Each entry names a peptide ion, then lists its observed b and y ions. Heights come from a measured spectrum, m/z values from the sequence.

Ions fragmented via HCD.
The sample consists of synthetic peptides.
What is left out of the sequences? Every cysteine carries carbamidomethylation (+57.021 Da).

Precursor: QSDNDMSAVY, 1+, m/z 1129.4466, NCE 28
445.168 -> I=19 [b4]
560.195 -> I=71 [b5]
691.235 -> I=41 [b6]
778.267 -> I=23 [b7]
849.304 -> I=100 [b8]
948.373 -> I=60 [b9]

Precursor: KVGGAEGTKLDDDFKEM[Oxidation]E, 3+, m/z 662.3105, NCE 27
148.060 -> I=8 [y1]
228.171 -> I=18 [b2]
285.192 -> I=3 [b3]
295.096 -> I=23 [y2]
342.214 -> I=2 [b4]
413.251 -> I=4 [b5]
414.732 -> I=4 [b9++]
424.138 -> I=11 [y3]
471.274 -> I=19 [b10++]
528.788 -> I=28 [b11++]
542.293 -> I=8 [b6]
552.233 -> I=11 [y4]
579.237 -> I=4 [y9++]
586.301 -> I=20 [b12++]
599.315 -> I=3 [b7]
643.284 -> I=8 [y10++]
643.815 -> I=21 [b13++]
699.302 -> I=24 [y5]
700.362 -> I=22 [b8]
717.349 -> I=9 [b14++]
722.319 -> I=11 [y12++]
781.396 -> I=11 [b15++]
786.840 -> I=6 [y13++]
814.329 -> I=13 [y6]
822.359 -> I=3 [y14++]
828.457 -> I=14 [b9]
845.918 -> I=9 [b16++]
850.870 -> I=6 [y15++]
879.380 -> I=100 [y16++]
919.435 -> I=2 [b17++]
928.915 -> I=48 [y17++]
1044.383 -> I=19 [y8]
1157.467 -> I=10 [y9]
1285.562 -> I=1 [y10]

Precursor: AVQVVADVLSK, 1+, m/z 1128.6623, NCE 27
299.171 -> I=21 [b3]
347.229 -> I=7 [y3]
398.240 -> I=43 [b4]
446.297 -> I=34 [y4]
497.308 -> I=42 [b5]
561.324 -> I=26 [y5]
568.345 -> I=18 [b6]
632.361 -> I=33 [y6]
683.372 -> I=80 [b7]
731.430 -> I=26 [y7]
782.441 -> I=100 [b8]
830.498 -> I=6 [y8]
895.525 -> I=42 [b9]
958.557 -> I=11 [y9]
982.557 -> I=22 [b10]

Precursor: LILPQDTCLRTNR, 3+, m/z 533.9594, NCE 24
175.119 -> I=1 [y1]
227.175 -> I=29 [b2]
340.259 -> I=6 [b3]
437.312 -> I=1 [b4]
460.740 -> I=3 [y7++]
518.254 -> I=2 [y8++]
582.283 -> I=3 [y9++]
630.809 -> I=100 [y10++]
687.351 -> I=51 [y11++]
743.893 -> I=4 [y12++]
920.473 -> I=1 [y7]